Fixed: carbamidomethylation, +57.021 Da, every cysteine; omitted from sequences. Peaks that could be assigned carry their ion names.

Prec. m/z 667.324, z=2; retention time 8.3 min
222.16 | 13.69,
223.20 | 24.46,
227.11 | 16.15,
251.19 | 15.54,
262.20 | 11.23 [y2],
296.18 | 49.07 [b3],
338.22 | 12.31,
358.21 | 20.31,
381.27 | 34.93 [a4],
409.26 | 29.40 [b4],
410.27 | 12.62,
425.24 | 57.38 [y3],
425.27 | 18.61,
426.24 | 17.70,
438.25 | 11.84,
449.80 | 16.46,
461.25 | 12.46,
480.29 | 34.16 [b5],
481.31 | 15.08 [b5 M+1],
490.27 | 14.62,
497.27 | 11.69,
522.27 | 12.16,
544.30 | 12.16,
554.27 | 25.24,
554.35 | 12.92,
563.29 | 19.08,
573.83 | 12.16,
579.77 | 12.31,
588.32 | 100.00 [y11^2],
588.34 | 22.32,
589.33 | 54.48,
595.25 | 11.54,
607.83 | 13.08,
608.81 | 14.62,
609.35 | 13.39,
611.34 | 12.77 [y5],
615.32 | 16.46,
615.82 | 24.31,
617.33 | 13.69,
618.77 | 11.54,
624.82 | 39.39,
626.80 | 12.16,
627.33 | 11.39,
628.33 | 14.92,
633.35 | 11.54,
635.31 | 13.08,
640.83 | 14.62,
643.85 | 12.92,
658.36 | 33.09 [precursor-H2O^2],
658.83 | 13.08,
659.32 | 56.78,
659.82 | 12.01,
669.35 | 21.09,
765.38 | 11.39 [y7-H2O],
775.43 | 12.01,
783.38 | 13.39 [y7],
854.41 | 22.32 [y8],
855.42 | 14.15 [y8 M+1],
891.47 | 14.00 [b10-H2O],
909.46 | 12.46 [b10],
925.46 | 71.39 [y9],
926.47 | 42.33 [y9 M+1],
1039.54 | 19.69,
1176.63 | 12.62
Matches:
1) TGHIAADGSVYN(+0.98)K | likely
Measured neutral mass: 1332.633 Da

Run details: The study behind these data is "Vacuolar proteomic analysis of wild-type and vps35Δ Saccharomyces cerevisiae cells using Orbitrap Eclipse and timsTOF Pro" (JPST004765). Organism of origin: Saccharomyces cerevisiae. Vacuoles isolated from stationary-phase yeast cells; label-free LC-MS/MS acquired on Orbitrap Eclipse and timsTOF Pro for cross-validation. Conditions of this sample: strain: BY4741; material: isolated vacuoles; genotype: vps35 deletion; time: stationary phase. Digested with trypsin. Fragment masses are of low resolution, good to about 0.5 m/z.